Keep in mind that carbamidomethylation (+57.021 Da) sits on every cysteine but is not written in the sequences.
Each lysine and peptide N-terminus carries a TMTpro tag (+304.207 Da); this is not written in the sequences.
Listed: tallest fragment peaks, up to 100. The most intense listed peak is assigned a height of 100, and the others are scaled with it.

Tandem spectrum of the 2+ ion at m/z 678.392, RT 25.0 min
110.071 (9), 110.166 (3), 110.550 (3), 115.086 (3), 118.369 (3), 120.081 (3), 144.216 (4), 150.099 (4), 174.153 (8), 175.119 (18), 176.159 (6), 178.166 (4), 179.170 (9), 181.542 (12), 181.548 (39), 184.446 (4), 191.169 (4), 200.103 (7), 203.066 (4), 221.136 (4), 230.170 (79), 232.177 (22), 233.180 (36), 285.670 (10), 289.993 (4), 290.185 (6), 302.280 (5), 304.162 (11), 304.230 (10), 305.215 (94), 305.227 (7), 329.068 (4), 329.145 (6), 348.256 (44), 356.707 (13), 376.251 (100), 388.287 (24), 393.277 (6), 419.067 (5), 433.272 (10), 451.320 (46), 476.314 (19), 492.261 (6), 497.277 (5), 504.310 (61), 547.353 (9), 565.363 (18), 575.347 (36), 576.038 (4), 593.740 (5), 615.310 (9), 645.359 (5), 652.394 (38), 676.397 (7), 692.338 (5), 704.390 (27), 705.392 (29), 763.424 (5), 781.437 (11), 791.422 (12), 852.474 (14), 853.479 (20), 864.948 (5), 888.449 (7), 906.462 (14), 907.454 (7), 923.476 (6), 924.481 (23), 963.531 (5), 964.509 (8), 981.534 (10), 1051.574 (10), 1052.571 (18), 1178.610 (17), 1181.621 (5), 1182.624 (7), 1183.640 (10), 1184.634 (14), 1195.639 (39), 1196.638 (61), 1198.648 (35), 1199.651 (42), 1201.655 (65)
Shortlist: {"AQAESNK": 0.99}
Modifications: only the fixed ones | Molecular formula: C45[13C]14H100N12[15N]4O19 | Theoretical neutral mass: 1354.7702 Da | Cleavages seen: 6 of 6 | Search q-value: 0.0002 | Source protein: Microtubule-actin cross-linking factor 1, isoforms 1/2/3/4 (Macf1, Q9QXZ0) | Location: 4467-4473 | Species: Mus musculus | Neutral mass: 1354.769 Da | Stretches of unproven order: none
Explained peaks:
451.32  y1 +K
565.36  y2 +N
652.39  y3 +S
781.44  y4 +E
852.47  y5 +A
376.25  b1 +A
504.31  b2 +Q
575.35  b3 +A
704.39  b4 +E
791.42  b5 +S
763.42  y4-H2O
348.26  a1
476.31  a2
547.35  a3
676.40  a4
329.15  int QAE
305.22  cleaved tag

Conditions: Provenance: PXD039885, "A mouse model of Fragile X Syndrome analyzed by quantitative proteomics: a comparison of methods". The sample analysed here came from Mus musculus. Sample details: material: cerebellum; tmt mix: wild type and Fmr1 knockout. Peptides were produced with trypsin as the protease. Which instrument and fragmentation? Orbitrap Eclipse and HCD.